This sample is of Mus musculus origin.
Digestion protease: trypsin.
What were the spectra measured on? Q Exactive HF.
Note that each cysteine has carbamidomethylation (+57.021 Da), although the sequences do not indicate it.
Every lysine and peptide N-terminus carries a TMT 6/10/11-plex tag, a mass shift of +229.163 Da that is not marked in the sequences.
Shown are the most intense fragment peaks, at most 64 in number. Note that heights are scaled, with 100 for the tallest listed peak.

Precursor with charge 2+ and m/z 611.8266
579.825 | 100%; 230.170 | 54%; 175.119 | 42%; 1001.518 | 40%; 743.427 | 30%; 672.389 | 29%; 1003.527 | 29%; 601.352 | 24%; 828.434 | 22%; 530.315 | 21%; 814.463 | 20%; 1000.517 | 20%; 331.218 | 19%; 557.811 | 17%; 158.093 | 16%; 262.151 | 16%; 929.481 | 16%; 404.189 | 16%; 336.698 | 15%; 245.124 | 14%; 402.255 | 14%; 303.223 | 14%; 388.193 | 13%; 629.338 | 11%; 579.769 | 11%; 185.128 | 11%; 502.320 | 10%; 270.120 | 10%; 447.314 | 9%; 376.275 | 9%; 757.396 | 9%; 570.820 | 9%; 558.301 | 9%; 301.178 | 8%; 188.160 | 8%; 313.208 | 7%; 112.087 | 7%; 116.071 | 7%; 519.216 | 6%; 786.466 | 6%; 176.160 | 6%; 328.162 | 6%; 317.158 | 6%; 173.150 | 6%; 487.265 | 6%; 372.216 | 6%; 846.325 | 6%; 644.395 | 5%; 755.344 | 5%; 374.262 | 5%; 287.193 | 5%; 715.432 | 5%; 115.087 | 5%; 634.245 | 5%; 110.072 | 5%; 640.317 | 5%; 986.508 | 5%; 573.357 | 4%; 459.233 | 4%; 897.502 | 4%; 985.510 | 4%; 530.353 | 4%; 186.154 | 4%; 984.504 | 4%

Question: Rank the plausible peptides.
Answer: TAQAAAAM(ox)SR
Estimated confidence: 0.99

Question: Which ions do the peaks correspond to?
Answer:
ion	m/z
precursor-CH4SO++	579.83
whole tag	230.17
y1	175.12
b6	743.43
b5	672.39
b4	601.35
y9-CH4SO	828.43
b3	530.32
b7	814.46
b1	331.22
y1-NH3	158.09
y2	262.15
y2-NH3	245.12
b2	402.26
a1	303.22
y7-CH4SO	629.34
a3	502.32
y8-CH4SO	757.40
y6-CH4SO	558.30
Imm-R-NH3	112.09
a7	786.47
y5-CH4SO	487.27
a5	644.40
a2	374.26
a6	715.43
a4	573.36
b8-CH4SO	897.50

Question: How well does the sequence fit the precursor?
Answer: Theoretical m/z = 611.8242, thus error = +3.9 ppm.

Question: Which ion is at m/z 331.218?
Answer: The peak at m/z 331.218 belongs to b1, i.e. the first residue (T), charge 1+.

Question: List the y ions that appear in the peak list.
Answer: y1 and y2.